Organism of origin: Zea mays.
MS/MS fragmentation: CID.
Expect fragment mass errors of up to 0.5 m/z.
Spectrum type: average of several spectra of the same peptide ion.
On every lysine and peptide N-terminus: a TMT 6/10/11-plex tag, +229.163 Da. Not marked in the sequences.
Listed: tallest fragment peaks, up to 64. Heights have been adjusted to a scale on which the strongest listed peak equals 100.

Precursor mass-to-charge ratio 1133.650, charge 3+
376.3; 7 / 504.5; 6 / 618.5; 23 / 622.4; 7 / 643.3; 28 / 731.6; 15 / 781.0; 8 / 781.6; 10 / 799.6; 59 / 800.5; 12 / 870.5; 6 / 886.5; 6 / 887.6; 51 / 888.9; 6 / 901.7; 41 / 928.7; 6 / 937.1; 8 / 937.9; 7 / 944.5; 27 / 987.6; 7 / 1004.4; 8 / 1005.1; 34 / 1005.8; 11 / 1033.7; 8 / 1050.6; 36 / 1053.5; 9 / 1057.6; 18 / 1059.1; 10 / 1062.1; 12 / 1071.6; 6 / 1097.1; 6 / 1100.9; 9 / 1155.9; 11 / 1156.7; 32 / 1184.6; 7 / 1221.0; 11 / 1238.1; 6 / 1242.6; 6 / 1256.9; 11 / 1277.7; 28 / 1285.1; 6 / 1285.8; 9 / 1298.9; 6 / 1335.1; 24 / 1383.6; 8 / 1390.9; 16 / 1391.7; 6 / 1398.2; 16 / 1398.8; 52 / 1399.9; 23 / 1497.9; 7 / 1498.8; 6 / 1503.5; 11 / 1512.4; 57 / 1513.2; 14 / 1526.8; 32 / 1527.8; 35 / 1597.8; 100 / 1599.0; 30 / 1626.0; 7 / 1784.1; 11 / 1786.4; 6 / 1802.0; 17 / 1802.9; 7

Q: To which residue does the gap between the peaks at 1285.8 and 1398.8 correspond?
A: The gap comes to 113.0. The residue that fits is leucine or isoleucine (L/I), residue mass 113.1.

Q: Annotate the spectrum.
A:
mz,ion
376.3,y1 +K
504.5,y2 +Q
618.5,y3 +N
887.6,y6 +GVL
1050.6,y7 +Y
1221.0,y9 +GI
1277.7,y10 +G
1390.9,y11 +L
1802.0,y15
901.7,y15++
937.1,y16++ +A
781.6,b5
944.5,b6 +Y
1156.7,b8 +LV
1285.8,b9 +E
1398.8,b10 +I
1526.8,b11 +Q
1597.8,b12 +A
799.6,b12++
1005.1,b16++
1256.9,b21++
1285.1,b22++ +G
1335.1,b23++ +V
1512.4,b26++ +LNQ
870.5,y6-NH3
1033.7,y7-NH3
1503.5,b26-H2O++
731.6,y4 or y12++
1057.6,b7 or y18++
1399.9,b10 iso1
1527.8,b11 iso1
1599.0,b12 iso1
1802.9,y15 iso1

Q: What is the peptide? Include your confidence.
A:
- LLEPVYLVEIQAPENALGGIYGVLNQK, 99%

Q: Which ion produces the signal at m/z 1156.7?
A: The peak at m/z 1156.7 is assigned to b8, which represents the first 8 residues (LLEPVYLV), charge 1+.

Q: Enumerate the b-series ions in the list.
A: b5, b6, b8, b9, b10, b11, b12, b16, b21, b22, b23 and b26.

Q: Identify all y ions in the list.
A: y1, y2, y3, y6, y7, y9, y10, y11, y15 and y16.